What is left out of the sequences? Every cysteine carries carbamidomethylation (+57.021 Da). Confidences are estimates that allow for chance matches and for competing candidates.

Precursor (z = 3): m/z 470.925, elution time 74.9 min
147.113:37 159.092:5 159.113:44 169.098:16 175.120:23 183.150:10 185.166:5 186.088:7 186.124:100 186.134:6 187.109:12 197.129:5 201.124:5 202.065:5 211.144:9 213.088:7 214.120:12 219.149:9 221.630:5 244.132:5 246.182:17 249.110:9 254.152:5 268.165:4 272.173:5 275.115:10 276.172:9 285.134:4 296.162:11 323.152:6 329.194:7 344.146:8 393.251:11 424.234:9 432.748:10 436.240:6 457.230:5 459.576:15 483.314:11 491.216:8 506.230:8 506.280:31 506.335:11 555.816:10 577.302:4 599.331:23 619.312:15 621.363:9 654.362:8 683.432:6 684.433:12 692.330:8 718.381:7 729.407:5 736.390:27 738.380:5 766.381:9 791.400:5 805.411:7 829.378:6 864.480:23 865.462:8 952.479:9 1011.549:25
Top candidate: NVSVFKDDLFVK
Probability: 0.99
Lower-ranked matches: none found
Formula: C66H103N15O19
Calculated mass: 1409.7555 Da
Explained intensity: 62%
Cleavages seen: 10 of 11
From protein: Phosphoinositide phospholipase C (plc, I6PEB9)
Protein positions: 374-385
Species: Chlamydomonas reinhardtii
Measured neutral mass: 1409.753 Da
Assignments:
ion	m/z
y1	147.113
int VS-CO	159.113
int VS-H2O	169.098
a2	186.124
int VS	187.109
y3++	197.129
b2	214.120
int KD	244.132
y2	246.182
int FK	276.172
b6-H2O++	329.194
int DDL	344.146
y3	393.251
y7-NH3++	424.234
y7++	432.748
int DDLF	491.216
int FKDD	506.230
y8++	506.280
y4	506.335
y9++	555.816
y10++	599.331
y5	621.363
y6-H2O	718.381
y6	736.390
y7	864.480
y8	1011.549

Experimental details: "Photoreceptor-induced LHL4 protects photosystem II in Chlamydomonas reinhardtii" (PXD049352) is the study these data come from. The sample analysed here came from Chlamydomonas reinhardtii. Proteolytic enzyme: trypsin. The peptides were measured on Orbitrap Exploris 480.